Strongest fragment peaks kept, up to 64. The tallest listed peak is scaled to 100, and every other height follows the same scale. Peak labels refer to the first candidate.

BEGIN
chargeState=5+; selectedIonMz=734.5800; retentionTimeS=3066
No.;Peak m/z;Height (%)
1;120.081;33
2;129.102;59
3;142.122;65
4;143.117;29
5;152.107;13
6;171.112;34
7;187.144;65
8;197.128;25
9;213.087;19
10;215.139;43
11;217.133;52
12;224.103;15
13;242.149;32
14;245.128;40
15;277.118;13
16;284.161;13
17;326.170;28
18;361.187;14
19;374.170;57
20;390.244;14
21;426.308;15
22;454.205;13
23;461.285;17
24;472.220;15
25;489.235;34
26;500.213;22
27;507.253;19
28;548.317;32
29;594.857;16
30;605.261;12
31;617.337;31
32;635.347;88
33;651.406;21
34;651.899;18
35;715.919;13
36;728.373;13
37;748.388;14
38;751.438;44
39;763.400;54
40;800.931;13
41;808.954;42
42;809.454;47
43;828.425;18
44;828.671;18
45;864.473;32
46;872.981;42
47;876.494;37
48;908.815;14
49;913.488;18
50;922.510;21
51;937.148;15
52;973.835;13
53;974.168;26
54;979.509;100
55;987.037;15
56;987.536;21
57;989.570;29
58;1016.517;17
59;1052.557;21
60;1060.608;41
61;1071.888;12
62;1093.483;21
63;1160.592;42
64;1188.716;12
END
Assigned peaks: [(979.51, "y26^3+"), (635.35, "y6"), (187.14, "a2"), (129.10, "y1-H2O"), (374.17, "PFE internal"), (763.40, "y7"), (217.13, "PF-CO internal"), (809.45, "y15^2+ isotope"), (751.44, "y14^2+"), (215.14, "b2"), (1160.59, "y21^2+"), (872.98, "y16^2+"), (808.95, "y15^2+"), (1060.61, "y10"), (245.13, "PF internal"), (876.49, "y8"), (489.24, "PDLY internal"), (120.08, "immonium F"), (242.15, "LQ internal"), (864.47, "y16-NH3^2+"), (548.32, "y5"), (617.34, "y6-H2O"), (989.57, "y9"), (326.17, "PDL internal"), (197.13, "b2-H2O"), (1052.56, "y19^2+"), (651.41, "y12^2+"), (987.54, "y18^2+ isotope"), (922.51, "y17^2+"), (213.09, "PD internal"), (461.29, "y4"), (594.86, "y11^2+"), (426.31, "LKAL internal"), (987.04, "y18^2+"), (908.82, "y24^3+"), (390.24, "y3"), (284.16, "b3-H2O"), (277.12, "FE internal"), (715.92, "y13^2+"), (1188.72, "y11")]
Putative peptide: ITSGPFEPDLYKSEMEVQDAELKALLQSSASRK via the M+1 peak [fairly confident, 90%]
Modifications: none | Neutral mass: 3667.864 Da (M+1 peak) | Residues the ladder does not order: I1-T2, S3-E7, P8-D9, L10-K12, S13-E14, S31-K33

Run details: Organism of origin: Homo sapiens. Proteins were cut into peptides with trypsin. Fragmented by HCD.